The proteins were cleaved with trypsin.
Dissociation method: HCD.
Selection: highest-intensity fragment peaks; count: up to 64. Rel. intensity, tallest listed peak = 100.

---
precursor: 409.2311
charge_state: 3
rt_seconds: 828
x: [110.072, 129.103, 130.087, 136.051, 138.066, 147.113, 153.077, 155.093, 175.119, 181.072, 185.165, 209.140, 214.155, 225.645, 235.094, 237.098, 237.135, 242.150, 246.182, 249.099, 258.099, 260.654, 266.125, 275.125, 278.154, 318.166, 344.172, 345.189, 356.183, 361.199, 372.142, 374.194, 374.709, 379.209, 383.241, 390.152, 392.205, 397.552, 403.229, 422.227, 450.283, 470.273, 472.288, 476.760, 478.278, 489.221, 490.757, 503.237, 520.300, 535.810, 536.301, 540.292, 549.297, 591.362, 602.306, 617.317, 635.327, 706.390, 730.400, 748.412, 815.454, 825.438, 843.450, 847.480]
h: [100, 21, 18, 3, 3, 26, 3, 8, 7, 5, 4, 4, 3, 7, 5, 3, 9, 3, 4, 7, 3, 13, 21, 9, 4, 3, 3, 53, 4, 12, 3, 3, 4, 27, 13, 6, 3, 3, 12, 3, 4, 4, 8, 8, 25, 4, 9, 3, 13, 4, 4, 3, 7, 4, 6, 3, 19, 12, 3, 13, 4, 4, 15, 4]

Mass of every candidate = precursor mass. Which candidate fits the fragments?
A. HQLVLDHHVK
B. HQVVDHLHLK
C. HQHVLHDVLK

A.

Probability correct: 99%
Peak labels: 147.113 y1; 246.182 y2; 383.241 y3; 520.300 y4; 260.654 y4²⁺; 635.327 y5; 318.166 y5²⁺; 748.412 y6; 374.709 y6²⁺; 847.480 y7; 266.125 b2; 379.209 b3; 478.278 b4; 591.362 b5; 706.390 b6; 843.450 b7; 422.227 b7²⁺; 490.757 b8²⁺; 540.292 b9²⁺; 129.103 y1-H2O; 130.087 y1-NH3; 617.317 y5-H2O; 730.400 y6-H2O; 535.810 y9-H2O²⁺; 536.301 y9-NH3²⁺; 249.099 b2-NH3; 361.199 b3-H2O; 345.189 b6-NH3²⁺; 825.438 b7-H2O; 450.283 a4; 815.454 a7; 403.229 parent-H2O³⁺; 209.140 internal HV-CO; 214.155 internal QL-CO; 237.135 internal HV; 242.150 internal QL; 275.125 internal HH; 374.194 internal HHV; 390.152 internal DHH; 489.221 internal DHHV; 503.237 internal LDHH; 110.072 Imm-H